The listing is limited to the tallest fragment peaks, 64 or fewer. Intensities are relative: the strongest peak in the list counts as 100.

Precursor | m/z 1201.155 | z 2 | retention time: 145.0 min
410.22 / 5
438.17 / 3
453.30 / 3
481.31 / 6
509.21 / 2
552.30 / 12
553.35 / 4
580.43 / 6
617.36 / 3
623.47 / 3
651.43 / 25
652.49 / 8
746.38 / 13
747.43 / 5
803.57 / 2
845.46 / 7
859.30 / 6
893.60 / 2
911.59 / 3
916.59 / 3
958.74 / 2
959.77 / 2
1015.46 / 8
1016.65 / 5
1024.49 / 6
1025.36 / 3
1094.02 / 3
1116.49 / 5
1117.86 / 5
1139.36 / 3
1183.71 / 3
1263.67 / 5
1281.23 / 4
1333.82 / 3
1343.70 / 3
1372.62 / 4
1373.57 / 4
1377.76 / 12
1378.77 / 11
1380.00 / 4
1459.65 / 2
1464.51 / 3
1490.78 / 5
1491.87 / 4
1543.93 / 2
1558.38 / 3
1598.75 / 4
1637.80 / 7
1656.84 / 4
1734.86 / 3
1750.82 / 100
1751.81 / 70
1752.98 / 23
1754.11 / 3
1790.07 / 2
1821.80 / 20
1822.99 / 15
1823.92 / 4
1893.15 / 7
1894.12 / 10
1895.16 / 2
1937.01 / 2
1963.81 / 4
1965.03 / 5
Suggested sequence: VPGIAAAAPYINFTGLVESGANLR, 99%
Monoisotopic mass: 2400.2801 Da
Bond coverage: 12 of 23
Taxon: Escherichia coli
Residues the ladder does not order: V1-A5, P9-Y10, G15-L16, S19-R24
Assignments:
ion	m/z
y6	617.36
y7	746.38
y8	845.46
y10	1015.46
y11	1116.49
y12	1263.67
y13	1377.76
y14	1490.78
y16	1750.82
y17	1821.80
y18	1893.15
b5	438.17
b6	509.21
b7	580.43
b8	651.43
b11	1024.49
b10-H2O	893.60
b17-H2O	1637.80
a5	410.22
a6	481.31
a7	552.30
b8 isotope	652.49
y7 isotope	747.43
y10 isotope	1016.65
b11 isotope	1025.36
y13 isotope	1378.77
y14 isotope	1491.87
y16 isotope	1751.81
y17 isotope	1822.99

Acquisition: Sample species: Escherichia coli. Experimental condition: material: cells. Protease used: trypsin. Acquisition: CID on LTQ Orbitrap Elite. Fragment m/z values are accurate only to about 0.5.